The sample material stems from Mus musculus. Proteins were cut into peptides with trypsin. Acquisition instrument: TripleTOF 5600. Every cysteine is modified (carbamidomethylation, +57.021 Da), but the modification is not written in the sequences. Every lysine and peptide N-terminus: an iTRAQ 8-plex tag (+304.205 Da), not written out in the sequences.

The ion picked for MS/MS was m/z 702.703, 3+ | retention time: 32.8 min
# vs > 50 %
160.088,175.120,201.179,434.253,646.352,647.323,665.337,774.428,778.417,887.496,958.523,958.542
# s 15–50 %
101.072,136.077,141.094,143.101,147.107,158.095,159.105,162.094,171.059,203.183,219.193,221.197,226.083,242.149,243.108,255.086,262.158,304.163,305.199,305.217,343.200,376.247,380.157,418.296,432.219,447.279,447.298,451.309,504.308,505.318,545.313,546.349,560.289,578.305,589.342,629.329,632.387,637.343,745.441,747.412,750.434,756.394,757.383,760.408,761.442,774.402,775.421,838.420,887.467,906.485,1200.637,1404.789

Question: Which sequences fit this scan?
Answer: EGSSLQNQALQTLQER [confident]

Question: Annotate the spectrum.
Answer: 101.072 -> Q immonium; 158.095 -> y1-NH3; 175.120 -> y1; 242.149 -> int LQ; 243.108 -> int QN; 304.163 -> y2; 343.200 -> int LQT; 432.219 -> y3; 434.253 -> b1; 545.313 -> y4; 560.289 -> b3-H2O; 578.305 -> b3; 629.329 -> y5-NH3; 637.343 -> a4; 646.352 -> y5; 647.323 -> b4-H2O; 665.337 -> b4; 750.434 -> a5; 756.394 -> y6-H2O; 757.383 -> y6-NH3; 760.408 -> b5-H2O; 774.402 -> y6; 778.417 -> b5; 887.496 -> y7; 906.485 -> b6; 958.523 -> y8; 1200.637 -> y10

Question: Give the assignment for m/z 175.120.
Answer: Peak m/z 175.120 -> y1: the last residue (R), charge 1+.

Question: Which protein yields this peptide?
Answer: Golgin subfamily A member 5 (Golga5, Q9QYE6), residues 336 to 351.

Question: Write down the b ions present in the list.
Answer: b1, b3, b4, b5 and b6.

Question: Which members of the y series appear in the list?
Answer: y1, y2, y3, y4, y5, y6, y7, y8 and y10.